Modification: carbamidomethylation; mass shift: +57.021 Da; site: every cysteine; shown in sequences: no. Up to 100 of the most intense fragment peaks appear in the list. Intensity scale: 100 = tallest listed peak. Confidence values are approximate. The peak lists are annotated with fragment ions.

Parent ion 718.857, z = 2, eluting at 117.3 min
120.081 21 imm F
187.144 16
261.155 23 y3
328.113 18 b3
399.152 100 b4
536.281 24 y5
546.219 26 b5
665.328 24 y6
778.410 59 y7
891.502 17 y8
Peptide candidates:
  [Gln->pyro-Glu]-QTDAFILEFQGGK (confidence 99%)
Mods: cyclisation to pyroglutamate on the N-terminus
Elemental formula: C66H97N15O21
Share of listed intensity explained: 95%
Bonds covered: 7 of 12
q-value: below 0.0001
From protein: F0F1 ATP synthase subunit alpha (atpA, A0ACD4B1R8)
Precursor neutral mass: 1435.699 Da
Stretches of unproven order: Q1-D3, F9-Q10, G11-K13

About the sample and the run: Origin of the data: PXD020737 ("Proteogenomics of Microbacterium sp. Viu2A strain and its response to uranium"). The origin of the sample is Microbacterium sp. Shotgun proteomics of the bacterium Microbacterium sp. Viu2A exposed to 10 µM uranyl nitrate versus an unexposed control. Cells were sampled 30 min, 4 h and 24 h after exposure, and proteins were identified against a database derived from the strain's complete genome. Sample conditions: strain: Viu2A. Enzymatic digestion was performed using trypsin. Acquisition instrument: Q Exactive HF.